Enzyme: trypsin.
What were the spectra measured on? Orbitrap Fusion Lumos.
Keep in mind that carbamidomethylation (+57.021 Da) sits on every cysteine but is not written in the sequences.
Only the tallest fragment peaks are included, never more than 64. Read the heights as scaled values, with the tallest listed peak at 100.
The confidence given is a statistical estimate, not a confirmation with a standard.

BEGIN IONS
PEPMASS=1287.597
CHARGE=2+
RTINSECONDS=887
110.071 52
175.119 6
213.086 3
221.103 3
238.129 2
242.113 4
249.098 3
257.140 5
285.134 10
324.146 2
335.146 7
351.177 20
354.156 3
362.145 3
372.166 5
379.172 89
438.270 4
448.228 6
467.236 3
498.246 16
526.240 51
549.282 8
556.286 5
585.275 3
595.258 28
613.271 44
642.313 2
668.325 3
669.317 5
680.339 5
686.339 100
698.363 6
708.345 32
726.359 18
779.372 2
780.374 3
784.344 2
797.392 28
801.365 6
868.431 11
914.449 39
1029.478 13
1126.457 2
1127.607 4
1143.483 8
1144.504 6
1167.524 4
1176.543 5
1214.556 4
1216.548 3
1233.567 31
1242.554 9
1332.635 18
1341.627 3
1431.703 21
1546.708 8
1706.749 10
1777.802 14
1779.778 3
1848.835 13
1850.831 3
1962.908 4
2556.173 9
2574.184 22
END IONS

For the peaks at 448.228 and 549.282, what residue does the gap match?
The step is 101.054; threonine (T) has residue mass 101.048 and matches it.

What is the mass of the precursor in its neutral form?
Mass (neutral) 2573.179 Da, computed as (m/z − 1.00728) × 2.

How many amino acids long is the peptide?
The peptide is 22 residues long.

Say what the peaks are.
mz,ion
175.12,y1+
335.15,y2+
448.23,y3+
549.28,y4+
686.34,y5+
801.37,y6+
914.45,y7+
1029.48,y8+
1176.54,y9+
1233.57,y10+
1332.64,y11+
1431.70,y12+
1706.75,y14+
1777.80,y15+
1848.84,y16+
242.11,b2+
379.17,b3+
526.24,b4+
613.27,b5+
726.36,b6+
797.39,b7+
868.43,b8+
1143.48,b10+
1242.55,b11+
1341.63,b12+
668.33,y5-H2O+
669.32,y5-NH3+
784.34,y6-NH3+
1216.55,y10-NH3+
362.15,b3-NH3+
595.26,b5-H2O+
708.35,b6-H2O+
1126.46,b10-NH3+
351.18,a3+
498.25,a4+
585.28,a5+
698.36,a6+
1214.56,a11+
2574.18,prec+
257.14,int. HF-CO
285.13,int. HF
354.16,int. HFS-H2O
372.17,int. HFS
110.07,immonium H

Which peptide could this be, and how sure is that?
[Acetyl]-AQHFSLAACDVVGFDLDHTLCR
Posterior probability: 99%

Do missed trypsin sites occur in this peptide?
It has none.

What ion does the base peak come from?
That's y5+ at m/z 686.339, in other words the last 5 residues (HTLCR), charge 1+.

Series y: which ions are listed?
y1, y2, y3, y4, y5, y6, y7, y8, y9, y10, y11, y12, y14, y15 and y16.

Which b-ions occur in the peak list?
b2, b3, b4, b5, b6, b7, b8, b10, b11 and b12.